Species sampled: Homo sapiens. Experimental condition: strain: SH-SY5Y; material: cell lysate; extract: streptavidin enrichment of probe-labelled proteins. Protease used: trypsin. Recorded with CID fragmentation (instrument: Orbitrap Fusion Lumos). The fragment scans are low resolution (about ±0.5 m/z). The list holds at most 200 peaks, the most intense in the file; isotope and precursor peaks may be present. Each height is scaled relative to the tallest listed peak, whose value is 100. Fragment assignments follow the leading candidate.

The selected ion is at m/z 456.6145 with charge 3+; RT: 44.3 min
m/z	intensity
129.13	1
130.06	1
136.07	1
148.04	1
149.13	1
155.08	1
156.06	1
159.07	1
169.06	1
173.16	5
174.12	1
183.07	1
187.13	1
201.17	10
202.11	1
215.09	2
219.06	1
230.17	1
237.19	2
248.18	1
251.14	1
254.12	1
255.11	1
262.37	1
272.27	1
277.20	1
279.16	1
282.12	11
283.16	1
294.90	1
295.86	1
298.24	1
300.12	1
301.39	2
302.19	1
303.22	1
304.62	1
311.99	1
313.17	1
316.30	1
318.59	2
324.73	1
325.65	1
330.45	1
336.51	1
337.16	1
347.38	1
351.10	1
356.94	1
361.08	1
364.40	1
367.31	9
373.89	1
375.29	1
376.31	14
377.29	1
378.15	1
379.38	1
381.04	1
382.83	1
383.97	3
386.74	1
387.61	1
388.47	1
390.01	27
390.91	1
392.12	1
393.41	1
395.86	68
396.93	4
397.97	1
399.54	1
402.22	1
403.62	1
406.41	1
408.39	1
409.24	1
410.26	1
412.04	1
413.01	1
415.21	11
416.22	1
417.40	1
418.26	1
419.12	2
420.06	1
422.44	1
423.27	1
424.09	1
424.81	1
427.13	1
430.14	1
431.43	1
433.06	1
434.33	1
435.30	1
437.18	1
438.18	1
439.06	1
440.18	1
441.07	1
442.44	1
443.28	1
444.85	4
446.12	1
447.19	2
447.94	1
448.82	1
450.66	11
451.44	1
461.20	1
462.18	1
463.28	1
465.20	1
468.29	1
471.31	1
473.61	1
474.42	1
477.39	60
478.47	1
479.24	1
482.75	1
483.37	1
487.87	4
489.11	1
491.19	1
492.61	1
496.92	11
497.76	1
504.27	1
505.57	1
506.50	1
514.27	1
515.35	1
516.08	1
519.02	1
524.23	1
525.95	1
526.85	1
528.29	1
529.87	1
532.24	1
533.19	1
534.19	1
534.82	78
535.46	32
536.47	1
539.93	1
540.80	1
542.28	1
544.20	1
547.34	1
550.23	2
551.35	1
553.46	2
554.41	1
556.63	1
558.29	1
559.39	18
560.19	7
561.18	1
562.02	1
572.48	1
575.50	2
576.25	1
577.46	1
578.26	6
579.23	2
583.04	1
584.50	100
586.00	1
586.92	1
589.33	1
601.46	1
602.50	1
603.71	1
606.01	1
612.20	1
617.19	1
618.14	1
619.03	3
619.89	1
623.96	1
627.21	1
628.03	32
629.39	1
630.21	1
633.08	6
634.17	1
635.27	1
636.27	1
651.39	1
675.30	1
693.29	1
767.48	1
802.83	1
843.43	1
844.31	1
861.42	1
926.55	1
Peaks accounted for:
  376.31 y1 +K[+229.1629]
  367.31 y2(2+) +K[+229.1629]
  395.86 y3(2+) +G
  477.39 y4(2+) +Y
  534.82 y5(2+) +D
  584.50 y6(2+) +V
  390.01 y6(3+)
  628.03 y7(2+) +S
  419.12 y7(3+)
  201.17 b2 +LS
  415.21 b4 +VD
  578.26 b5 +Y
  496.92 b7(2+) +GK[+229.1629]
  619.03 y7-H2O(2+)
  282.12 b3-H2O
  487.87 b7-H2O(2+)
  173.16 a2
  450.66 prec-H2O(3+)
  377.29 y1 13C
  416.22 b4 13C
  579.23 b5 13C
Hits:
- LSVDYGK[+229.1629]K[+229.1629]: 99%
Mods: a TMT 6/10/11-plex tag on K7 and a TMT 6/10/11-plex tag on K8 | Chemical formula: C57[13C]8H108N12[15N]2O17 | Monoisotopic mass: 1366.8226 Da | Precursor mass error: -0.7 ppm | Cleavages seen: 7 of 7 | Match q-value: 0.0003 | Precursor neutral mass: 1366.822 Da